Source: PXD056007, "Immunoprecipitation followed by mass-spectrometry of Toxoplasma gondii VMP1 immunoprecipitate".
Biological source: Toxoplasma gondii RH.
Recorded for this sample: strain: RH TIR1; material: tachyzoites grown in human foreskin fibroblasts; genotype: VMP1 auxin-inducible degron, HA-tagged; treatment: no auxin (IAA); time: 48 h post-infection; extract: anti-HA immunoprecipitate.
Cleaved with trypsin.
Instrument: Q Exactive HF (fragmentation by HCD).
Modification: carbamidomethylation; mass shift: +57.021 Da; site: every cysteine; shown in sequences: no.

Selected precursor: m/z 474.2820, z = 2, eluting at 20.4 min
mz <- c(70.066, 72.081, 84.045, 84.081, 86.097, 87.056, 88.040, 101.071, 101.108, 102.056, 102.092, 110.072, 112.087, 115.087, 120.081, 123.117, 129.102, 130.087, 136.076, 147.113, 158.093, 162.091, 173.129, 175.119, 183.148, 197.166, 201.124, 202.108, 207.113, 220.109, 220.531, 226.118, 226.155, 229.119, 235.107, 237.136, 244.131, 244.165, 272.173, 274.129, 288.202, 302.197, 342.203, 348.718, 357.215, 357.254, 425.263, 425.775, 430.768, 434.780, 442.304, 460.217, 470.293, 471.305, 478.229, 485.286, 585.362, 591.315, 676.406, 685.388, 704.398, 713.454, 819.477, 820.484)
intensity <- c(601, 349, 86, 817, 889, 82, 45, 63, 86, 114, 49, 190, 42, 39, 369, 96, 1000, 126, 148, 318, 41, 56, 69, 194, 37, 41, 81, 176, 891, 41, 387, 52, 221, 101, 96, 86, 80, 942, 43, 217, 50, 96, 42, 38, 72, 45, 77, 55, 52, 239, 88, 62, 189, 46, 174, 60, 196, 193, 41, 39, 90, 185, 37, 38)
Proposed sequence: SFKDILPK
Est. probability: 0.99
Modified residues: none
Error: +0.7 ppm
Matched intensity: 68%
Bonds covered: 7 of 7
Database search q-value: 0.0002
Precursor neutral mass: 946.549 Da
Order not fixed by the main ion series: none
Annotation: y1-H2O at 129.10 | y2 at 244.17 | a2 at 207.11 | imm. L/I at 86.10 | imm. K-NH3 at 84.08 | imm. P at 70.07 | imm. F at 120.08 | y1 at 147.11 | y2-H2O at 226.16 | y5 at 585.36 | b5 at 591.32 | y6 at 713.45 | b4 at 478.23 | y1-NH3 at 130.09 | int. DI at 229.12 | b2 at 235.11 | b6 at 704.40 | imm. K at 101.11 | int. DI-CO at 201.12 | int. KD at 244.13 | int. KDI at 357.22 | b4-H2O at 460.22 | y7++ at 430.77 | y3 at 357.25 | imm. D at 88.04 | int. DIL at 342.20 | a6 at 676.41 | y6-NH3++ at 348.72